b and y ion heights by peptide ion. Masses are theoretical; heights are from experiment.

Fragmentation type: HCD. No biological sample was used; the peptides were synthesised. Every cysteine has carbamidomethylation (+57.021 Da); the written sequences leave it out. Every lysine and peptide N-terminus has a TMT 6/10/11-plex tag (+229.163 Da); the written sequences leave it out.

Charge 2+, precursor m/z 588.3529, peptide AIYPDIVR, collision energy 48
175.1190 100 y1
274.1874 14 y2
301.2073 96 b1
387.2714 84 y3
414.2914 86 b2
502.2984 4 y4
577.3547 63 b3
599.3511 16 y5
762.4145 6 y6
789.4344 59 b5
875.4985 5 y7
902.5185 2 b6

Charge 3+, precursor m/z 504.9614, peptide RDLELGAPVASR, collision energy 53
175.1190 75 y1
193.6393 25 b1(2+)
251.1528 100 b2(2+)
262.1510 14 y2
265.1583 4 y5(2+)
307.6948 10 b3(2+)
333.1881 42 y3
372.2161 52 b4(2+)
386.2713 13 b1
428.7581 10 b5(2+)
432.2565 42 y4
457.2689 45 b6(2+)
492.7874 12 b7(2+)
501.2982 14 b2
529.3093 35 y5
541.3138 4 b8(2+)
600.3464 4 y6
614.3823 6 b3
657.3679 14 y7
743.4249 14 b4
770.4519 4 y8
856.5090 3 b5
913.5305 11 b6
984.5676 3 b7

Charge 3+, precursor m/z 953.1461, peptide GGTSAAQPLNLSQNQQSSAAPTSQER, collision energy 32
175.1190 11 y1
287.1917 3 b1
304.1616 3 y2
432.2201 3 y3
519.2521 6 y4
532.2928 6 b4
603.3300 14 b5
674.3671 25 b6
717.3526 72 y6
788.3897 31 y7
802.4257 100 b7
859.4268 11 y8
899.4784 3 b8
946.4589 19 y9
1012.5625 17 b9
1033.4908 25 y10
1126.6053 17 b10
1161.5494 14 y11
1239.6895 17 b11
1289.6080 6 y12
1326.7214 6 b12
1403.6510 8 y13
1454.7800 6 b13
1531.7096 6 y14
1568.8230 6 b14
1618.7416 8 y15

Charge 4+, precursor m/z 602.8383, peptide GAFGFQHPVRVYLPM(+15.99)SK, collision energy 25
354.2016 75 y4(2+)
463.3078 25 y2
487.7559 38 b7(2+)
530.2911 12 b12(3+)
562.3187 12 b4
567.9857 38 b13(3+)
707.3959 25 y4
709.3871 25 b5
717.9207 100 y10(2+)
786.4501 25 y11(2+)
794.9329 25 b12(2+)
837.4457 50 b6
851.4750 62 b13(2+)

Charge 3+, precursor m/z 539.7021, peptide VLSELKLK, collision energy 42
329.2386 100 b1
376.2757 74 y1
423.8125 10 y3(2+)
442.3227 30 b2
480.3545 25 y4(2+)
489.3598 41 y2
529.3547 16 b3
544.8758 9 y5(2+)
564.8733 20 b6(2+)
588.3918 27 y6(2+)
621.4153 7 b7(2+)
644.9338 44 y7(2+)
658.3973 26 b4
771.4814 13 b5
846.6177 5 y3
959.7018 3 y4
1088.7444 4 y5
1175.7764 4 y6
1288.8605 4 y7

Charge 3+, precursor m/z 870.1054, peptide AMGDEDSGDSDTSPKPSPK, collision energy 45
301.2073 60 b1
376.2757 28 y1
432.2478 25 b2
473.3285 100 y2
489.2693 10 b3
507.8392 2 y5(2+)
556.3656 7 y6(2+)
560.3605 15 y3
599.8817 1 y7(2+)
604.2962 53 b4
657.4133 56 y4
733.3388 15 b5
848.3657 37 b6
935.3978 6 b7
992.4193 3 b8
1014.6712 2 y5
1107.4462 12 b9
1111.7240 2 y6
1194.4783 2 b10
1309.5051 8 b11

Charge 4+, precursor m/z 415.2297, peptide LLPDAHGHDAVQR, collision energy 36
175.1190 20 y1
303.1775 19 y2
343.2543 100 b1
363.1881 6 y6(2+)
391.6988 5 y7(2+)
402.2459 29 y3
438.7607 5 b6(2+)
456.3383 61 b2
460.2283 22 y8(2+)
473.2831 33 y4
553.2603 8 y10(2+)
588.3100 18 y5
593.3143 5 b9(2+)
601.7867 6 y11(2+)
668.4180 22 b4
725.3689 16 y6
739.4551 5 b5
782.3904 38 y7

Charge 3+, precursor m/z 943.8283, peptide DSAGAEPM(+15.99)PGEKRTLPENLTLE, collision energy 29
148.0604 10 y1
261.1445 23 y2
345.1971 43 b1
362.1922 4 y3
432.2292 13 b2
475.2762 7 y4
503.2663 13 b3
560.2878 13 b4
631.3249 29 b5
760.3675 100 b6
771.9563 25 y11(2+)
815.4146 16 y7
864.9883 3 y13(2+)
913.5147 35 y14(2+)
928.4986 6 y8
951.4932 3 b14(2+)
1008.0352 6 b15(2+)
1035.5587 20 y16(2+)
1178.1044 6 b18(2+)
1234.6464 3 b19(2+)
1285.1703 3 b20(2+)
1287.5724 3 b11
1826.0221 1 y14

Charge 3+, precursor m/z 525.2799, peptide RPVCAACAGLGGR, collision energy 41
175.1190 83 y1
193.6393 8 b1(2+)
232.1404 3 y2
289.1619 31 y3
291.6999 13 b3(2+)
345.6712 5 y7(2+)
371.7152 37 b4(2+)
386.2713 14 b1
402.2459 17 y4
407.2338 27 b5(2+)
442.7523 34 b6(2+)
459.2674 75 y5
522.7676 72 b7(2+)
530.3045 80 y6
558.2862 26 b8(2+)
582.3925 7 b3
586.7969 100 b9(2+)
594.7842 5 y12(2+)
643.3390 11 b10(2+)
671.8497 7 b11(2+)
690.3351 80 y7
742.4232 3 b4
761.3723 45 y8
813.4603 9 b5
832.4094 32 y9
884.4974 12 b6
992.4401 22 y10
1044.5281 4 b7
1091.5084 4 y11
1172.5865 19 b9
1188.5613 24 y12

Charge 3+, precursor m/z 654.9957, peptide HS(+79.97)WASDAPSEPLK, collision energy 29
245.1835 1 y2(2+)
293.7099 29 y3(2+)
358.2312 2 y4(2+)
360.6570 4 b3(2+)
367.2291 6 b1
376.2757 43 y1
396.1756 5 b4(2+)
439.6916 3 b5(2+)
450.2736 17 y6(2+)
485.7922 1 y7(2+)
489.3598 24 y2
497.2051 36 b6(2+)
532.7236 15 b7(2+)
534.2275 2 b2
581.2500 4 b8(2+)
586.4125 100 y3
622.3402 11 y10(2+)
715.4551 7 y4
791.3439 5 b4
802.4872 11 y5
899.5400 14 y6
970.5771 1 y7
993.4029 8 b6
1064.4399 13 b7

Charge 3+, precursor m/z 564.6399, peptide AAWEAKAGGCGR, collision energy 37
175.1190 56 y1
232.1404 9 y2
301.2073 50 b1
372.2444 38 b2
449.1925 7 y4
467.7581 11 y7(2+)
503.2767 76 y8(2+)
506.2140 22 y5
558.3237 100 b3
567.7980 16 y9(2+)
577.2511 35 y6
593.8528 37 b7(2+)
622.3636 33 b8(2+)
650.8743 40 b9(2+)
660.8376 33 y10(2+)
687.3663 48 b4
696.3562 55 y11(2+)
730.8896 21 b10(2+)
758.4034 14 b5
759.4004 67 b11(2+)

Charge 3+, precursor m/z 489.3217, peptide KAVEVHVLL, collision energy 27
245.1860 15 y2
443.7917 15 b4(2+)
493.3260 58 b5(2+)
561.8554 100 b6(2+)
611.3896 23 b7(2+)
985.6447 2 b5

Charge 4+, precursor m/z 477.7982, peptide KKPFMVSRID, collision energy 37
134.0448 21 y1
202.1186 10 y3(2+)
247.1288 15 y2
294.2177 43 b1(2+)
315.5669 79 b2(3+)
347.9178 9 b3(3+)
396.9406 53 b4(3+)
403.2299 7 y3
440.6207 100 b5(3+)
472.8466 19 b2(2+)
473.6436 73 b6(3+)
490.2620 31 y4
502.6542 87 b7(3+)
554.6879 11 b8(3+)
587.4281 12 b1
589.3304 40 y5
594.9072 14 b4(2+)
660.4275 31 b5(2+)
661.3786 28 y9(2+)
709.9617 10 b6(2+)
720.3709 31 y6
753.4777 7 b7(2+)
867.4393 23 y7
964.4921 65 y8

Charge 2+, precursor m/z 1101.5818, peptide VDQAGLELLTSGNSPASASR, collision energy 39
175.1190 17 y1
262.1510 6 y2
329.2386 31 b1
333.1881 5 y3
420.2201 5 y4
444.2656 100 b2
572.3242 38 b3
588.3100 20 y6
643.3613 21 b4
675.3420 9 y7
700.3827 27 b5
789.3849 4 y8
813.4668 21 b6
846.4064 9 y9
933.4385 15 y10
942.5094 45 b7
1034.4861 19 y11
1055.5934 25 b8
1147.5702 14 y12
1168.6775 13 b9
1260.6543 19 y13
1269.7252 5 b10
1389.6969 11 y14
1502.7809 6 y15
1559.8024 14 y16
1614.8536 4 b14
1630.8395 8 y17
1758.8981 8 y18
1873.9250 6 y19